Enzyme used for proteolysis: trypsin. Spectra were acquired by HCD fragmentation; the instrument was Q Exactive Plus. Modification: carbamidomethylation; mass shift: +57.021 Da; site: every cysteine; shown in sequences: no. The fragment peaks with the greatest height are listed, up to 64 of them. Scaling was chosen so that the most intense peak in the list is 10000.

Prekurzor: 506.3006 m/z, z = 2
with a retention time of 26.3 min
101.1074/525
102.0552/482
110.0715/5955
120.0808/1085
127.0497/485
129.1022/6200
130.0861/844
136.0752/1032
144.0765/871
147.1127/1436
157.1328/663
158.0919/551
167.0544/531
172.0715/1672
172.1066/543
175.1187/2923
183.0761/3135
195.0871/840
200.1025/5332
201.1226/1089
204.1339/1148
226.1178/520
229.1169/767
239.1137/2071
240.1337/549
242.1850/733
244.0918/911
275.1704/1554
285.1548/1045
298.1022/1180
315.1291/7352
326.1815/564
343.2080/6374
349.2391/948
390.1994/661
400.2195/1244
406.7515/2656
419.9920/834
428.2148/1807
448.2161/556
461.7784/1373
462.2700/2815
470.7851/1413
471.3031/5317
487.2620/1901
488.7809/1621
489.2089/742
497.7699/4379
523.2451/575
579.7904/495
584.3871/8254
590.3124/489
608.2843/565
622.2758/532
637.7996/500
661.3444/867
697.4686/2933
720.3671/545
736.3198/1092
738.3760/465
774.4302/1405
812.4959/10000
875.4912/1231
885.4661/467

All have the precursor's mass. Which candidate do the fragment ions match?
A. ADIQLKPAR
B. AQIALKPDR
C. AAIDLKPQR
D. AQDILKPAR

Candidate D, AQDILKPAR.

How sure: 0.99
Fragment assignments:
812.4959,y7+
584.3871,y5+
315.1291,b3+
343.2080,y3+
200.1025,b2+
471.3031,y4+
183.0761,b2-NH3+
697.4686,y6+
175.1187,y1+
462.2700,y8-NH3++
406.7515,y7++
428.2148,b4+
470.7851,y8++
461.7784,y8-H2O++
400.2195,a4+
298.1022,b3-NH3+
201.1226,internal DI-CO
349.2391,y6++
244.0918,internal QD
229.1169,internal DI
242.1850,internal LK
326.1815,y3-NH3+
158.0919,y1-NH3+
172.1066,a2+
101.1074,imm K